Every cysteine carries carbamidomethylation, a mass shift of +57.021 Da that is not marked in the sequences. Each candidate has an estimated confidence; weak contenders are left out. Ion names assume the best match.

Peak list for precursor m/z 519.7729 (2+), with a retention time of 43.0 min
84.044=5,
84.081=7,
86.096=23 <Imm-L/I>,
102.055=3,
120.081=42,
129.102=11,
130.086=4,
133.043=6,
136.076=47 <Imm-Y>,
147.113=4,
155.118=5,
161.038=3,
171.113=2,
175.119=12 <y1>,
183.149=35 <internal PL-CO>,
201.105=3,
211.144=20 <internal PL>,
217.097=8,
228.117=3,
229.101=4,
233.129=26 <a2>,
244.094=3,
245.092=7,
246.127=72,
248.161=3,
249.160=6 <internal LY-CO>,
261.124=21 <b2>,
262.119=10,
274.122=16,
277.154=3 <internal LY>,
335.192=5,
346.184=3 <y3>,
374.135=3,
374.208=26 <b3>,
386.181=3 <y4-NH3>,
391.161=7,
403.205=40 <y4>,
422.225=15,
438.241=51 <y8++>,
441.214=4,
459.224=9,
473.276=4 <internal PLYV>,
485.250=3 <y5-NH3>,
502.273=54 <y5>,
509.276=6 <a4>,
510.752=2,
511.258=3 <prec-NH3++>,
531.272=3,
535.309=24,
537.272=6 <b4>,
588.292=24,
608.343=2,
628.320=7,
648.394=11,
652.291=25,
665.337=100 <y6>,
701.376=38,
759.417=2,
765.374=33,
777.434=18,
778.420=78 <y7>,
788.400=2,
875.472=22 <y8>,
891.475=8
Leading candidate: YPLYVGGNR
Confidence in the match: 99%
Modified residues: none
Elemental formula: C48H71N13O13
Explained intensity: 56%
Backbone bonds with an ion: 7 of 8
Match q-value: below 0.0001
From protein: Cytochrome f (petA, P00155)
Observed mass: 1037.531 Da
Order not fixed by the main ion series: G7-N8

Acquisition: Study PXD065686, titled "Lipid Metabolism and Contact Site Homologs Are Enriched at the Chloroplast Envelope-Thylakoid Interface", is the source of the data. The origin of the sample is Lathyrus oleraceus. Pea chloroplasts were lysed, and membranes were separated on discontinuous then continuous sucrose gradients. Fractions were TCA-precipitated, gel-loaded and digested in-gel with trypsin. Peptides were run by nano-LC-MS/MS on a CSH C18 column with an Orbitrap Eclipse and searched with Mascot. Conditions of this sample: material: chloroplast membrane fraction; extract: sucrose gradient membrane fraction, in-gel tryptic digest. The proteins had been digested by trypsin. Acquired on Orbitrap Eclipse.